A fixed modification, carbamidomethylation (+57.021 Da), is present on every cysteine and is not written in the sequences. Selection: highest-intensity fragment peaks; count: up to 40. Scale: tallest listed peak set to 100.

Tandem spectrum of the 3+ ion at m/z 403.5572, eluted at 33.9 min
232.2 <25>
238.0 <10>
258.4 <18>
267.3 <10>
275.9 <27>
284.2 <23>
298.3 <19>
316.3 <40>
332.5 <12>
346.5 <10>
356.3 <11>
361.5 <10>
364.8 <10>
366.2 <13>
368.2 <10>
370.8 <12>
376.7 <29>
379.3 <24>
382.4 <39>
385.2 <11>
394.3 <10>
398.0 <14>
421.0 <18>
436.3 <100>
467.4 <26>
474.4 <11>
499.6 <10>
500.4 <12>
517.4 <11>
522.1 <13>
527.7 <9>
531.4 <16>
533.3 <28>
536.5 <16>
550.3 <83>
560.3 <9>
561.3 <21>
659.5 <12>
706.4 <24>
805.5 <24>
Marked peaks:
y(2)	232.2
y(3)	379.3
y(4)	436.3
y(5)	550.3
y(5)²⁺	275.9
y(7)	706.4
y(8)	805.5
y(9)²⁺	467.4
y(10)²⁺	531.4
b(5)	560.3
b(6)	659.5
y(5)-NH3	533.3
Putative peptide: M(+15.99)KKVGVNGFGR
Estimated probability: 99%
Modifications: oxidation on M1 | Formula: C52H89N17O14S | Monoisotopic mass: 1207.6496 Da | Error: +0.2 ppm | Intensity explained: 48% | Cleavages seen: 9 of 10 | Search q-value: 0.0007 | Neutral mass: 1207.650 Da | Stretches of unproven order: G10-R11

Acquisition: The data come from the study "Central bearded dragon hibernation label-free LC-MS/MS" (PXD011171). The sample was obtained from Pogona vitticeps. The protease used was trypsin. The experiment used Orbitrap Fusion Lumos as its mass spectrometer. Fragment tolerance: 0.5 m/z.